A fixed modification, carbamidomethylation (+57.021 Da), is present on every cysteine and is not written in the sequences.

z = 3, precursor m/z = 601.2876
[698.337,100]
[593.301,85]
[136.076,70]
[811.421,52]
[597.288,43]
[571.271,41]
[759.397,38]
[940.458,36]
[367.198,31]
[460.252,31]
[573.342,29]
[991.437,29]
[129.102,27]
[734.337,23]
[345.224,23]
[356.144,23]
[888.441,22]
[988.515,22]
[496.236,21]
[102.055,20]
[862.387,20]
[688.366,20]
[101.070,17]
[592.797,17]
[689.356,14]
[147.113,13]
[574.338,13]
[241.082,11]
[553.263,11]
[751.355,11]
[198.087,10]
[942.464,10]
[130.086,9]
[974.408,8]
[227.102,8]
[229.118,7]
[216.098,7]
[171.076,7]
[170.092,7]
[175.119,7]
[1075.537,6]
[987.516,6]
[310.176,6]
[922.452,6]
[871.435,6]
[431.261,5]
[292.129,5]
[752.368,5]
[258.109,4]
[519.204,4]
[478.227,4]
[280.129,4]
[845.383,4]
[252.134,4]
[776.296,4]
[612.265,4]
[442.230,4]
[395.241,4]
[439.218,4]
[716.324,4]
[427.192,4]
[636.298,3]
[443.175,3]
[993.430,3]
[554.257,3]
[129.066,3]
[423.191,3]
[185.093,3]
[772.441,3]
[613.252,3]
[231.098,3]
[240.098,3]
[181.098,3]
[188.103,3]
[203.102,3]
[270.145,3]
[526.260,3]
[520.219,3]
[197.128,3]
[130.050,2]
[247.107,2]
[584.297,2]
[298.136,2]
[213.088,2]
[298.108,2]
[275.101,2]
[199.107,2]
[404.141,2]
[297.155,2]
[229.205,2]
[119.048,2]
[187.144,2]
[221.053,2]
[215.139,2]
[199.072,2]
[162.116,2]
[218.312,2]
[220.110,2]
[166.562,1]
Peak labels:
101.070  imm Q
102.055  imm E
129.102  y1-H2O
130.086  y1-NH3
136.076  imm Y
147.113  y1
185.093  internal SP
187.144  internal LT-CO
197.128  internal LT-H2O
199.107  b2-NH3
203.102  internal TT
213.088  internal TE-H2O
215.139  internal LT
227.102  internal PE
231.098  internal TE
240.098  internal QE-H2O
258.109  internal QE
292.129  internal YQ
310.176  y2
356.144  internal PEE
367.198  y3
423.191  b7-NH3++
442.230  b4
443.175  internal SPEE
478.227  y4-H2O
496.236  y4
553.263  b5-H2O
571.271  b5
597.288  y5
698.337  y6
716.324  b6-H2O
734.337  b6
811.421  y7
862.387  b7
922.452  y8-H2O
940.458  y8
974.408  b8-NH3
991.437  b8
Top hit: KSPEEYQELTTEGYK (firm)
Formula: C79H120N18O30
Calculated mass: 1800.8418 Da
Explained intensity: 56%
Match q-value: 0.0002
From protein: arginine kinase (Argk3, Q9VF23)
Taxon: Drosophila melanogaster
Stretches of unproven order: K1-E4

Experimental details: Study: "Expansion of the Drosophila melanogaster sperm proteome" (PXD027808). Taxonomy: Drosophila melanogaster. Sample details: strain: w1118; material: sperm from seminal vesicles; time: 7 days old; medium: cornmeal medium. The digest was prepared with trypsin. Instrument for these spectra: Q Exactive.